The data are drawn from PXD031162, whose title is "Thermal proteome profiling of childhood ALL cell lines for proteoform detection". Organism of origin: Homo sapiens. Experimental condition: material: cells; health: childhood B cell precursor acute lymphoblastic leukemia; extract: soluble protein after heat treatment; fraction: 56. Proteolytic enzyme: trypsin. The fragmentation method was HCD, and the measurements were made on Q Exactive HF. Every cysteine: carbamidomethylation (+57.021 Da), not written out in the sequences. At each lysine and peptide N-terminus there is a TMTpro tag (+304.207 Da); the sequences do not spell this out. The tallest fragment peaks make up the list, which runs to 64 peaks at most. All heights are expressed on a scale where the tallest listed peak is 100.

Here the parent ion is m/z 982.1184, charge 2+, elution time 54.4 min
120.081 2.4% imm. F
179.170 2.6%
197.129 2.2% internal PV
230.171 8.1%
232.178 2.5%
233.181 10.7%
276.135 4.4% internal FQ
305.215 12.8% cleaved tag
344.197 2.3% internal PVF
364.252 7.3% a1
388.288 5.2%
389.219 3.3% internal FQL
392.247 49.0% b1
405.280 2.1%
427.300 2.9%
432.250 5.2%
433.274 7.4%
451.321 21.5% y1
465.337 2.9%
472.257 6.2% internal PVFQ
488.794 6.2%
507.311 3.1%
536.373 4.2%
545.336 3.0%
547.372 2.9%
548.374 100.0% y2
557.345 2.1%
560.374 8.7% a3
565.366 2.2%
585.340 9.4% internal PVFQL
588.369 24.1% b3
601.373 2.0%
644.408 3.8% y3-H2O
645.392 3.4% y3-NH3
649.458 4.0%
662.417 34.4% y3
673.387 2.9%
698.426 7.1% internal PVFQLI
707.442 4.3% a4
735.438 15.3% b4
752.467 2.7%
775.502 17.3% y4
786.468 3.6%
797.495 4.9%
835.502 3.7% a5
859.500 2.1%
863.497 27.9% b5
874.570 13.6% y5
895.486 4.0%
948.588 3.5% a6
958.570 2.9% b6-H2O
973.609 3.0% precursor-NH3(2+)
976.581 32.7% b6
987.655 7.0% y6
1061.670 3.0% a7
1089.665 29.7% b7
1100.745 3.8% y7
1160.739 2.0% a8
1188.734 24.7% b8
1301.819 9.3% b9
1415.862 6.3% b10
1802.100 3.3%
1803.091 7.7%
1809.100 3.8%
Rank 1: SPVFQLIVINPK - almost certain, 99%
Modified residues: only the fixed ones
Chemical formula: C81[13C]14H157N17[15N]4O22
Theoretical neutral mass: 1962.2163 Da
Precursor mass error: +3.0 ppm
Cleavages seen: 10 of 11
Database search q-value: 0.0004
Protein: Partner and localizer of BRCA2 (PALB2, Q86YC2)
Position in protein: 1087-1098
Protein's organism: Homo sapiens